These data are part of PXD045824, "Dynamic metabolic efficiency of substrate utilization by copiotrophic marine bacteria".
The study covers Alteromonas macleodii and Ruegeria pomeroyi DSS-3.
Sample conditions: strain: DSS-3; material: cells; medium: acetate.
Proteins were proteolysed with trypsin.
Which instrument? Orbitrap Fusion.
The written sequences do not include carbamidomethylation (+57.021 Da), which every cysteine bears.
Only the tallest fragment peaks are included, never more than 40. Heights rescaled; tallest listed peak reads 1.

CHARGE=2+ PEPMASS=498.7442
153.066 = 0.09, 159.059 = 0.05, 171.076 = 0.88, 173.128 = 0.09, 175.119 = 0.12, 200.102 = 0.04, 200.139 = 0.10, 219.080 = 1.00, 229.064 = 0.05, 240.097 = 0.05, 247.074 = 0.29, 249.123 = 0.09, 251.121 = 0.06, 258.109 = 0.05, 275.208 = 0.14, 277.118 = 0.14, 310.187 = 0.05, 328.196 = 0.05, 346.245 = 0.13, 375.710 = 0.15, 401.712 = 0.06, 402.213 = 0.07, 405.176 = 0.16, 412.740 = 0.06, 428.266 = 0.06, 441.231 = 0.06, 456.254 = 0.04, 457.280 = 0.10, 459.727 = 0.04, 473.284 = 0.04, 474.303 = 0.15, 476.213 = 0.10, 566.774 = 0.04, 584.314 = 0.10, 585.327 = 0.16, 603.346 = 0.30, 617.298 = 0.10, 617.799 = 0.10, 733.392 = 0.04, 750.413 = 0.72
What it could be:
- DMFEQAKK: firm, 99%
Formula: C43H69N11O14S; Monoisotopic mass: 995.4746 Da; Error: -0.8 ppm; Matched intensity: 64%
What each peak is:
mz,ion
200.102,int(QA)
200.139,int(AK)
219.080,a2
229.064,b2-H2O
240.097,int(EQ-H2O)
247.074,b2
249.123,int(FE-CO)
258.109,int(EQ)
275.208,y2
277.118,int(FE)
328.196,int(QAK)
346.245,y3
375.710,y6(2+)
405.176,int(FEQ)
441.231,y7(2+)
457.280,y4-NH3
474.303,y4
476.213,int(FEQA)
603.346,y5
733.392,y6-NH3
750.413,y6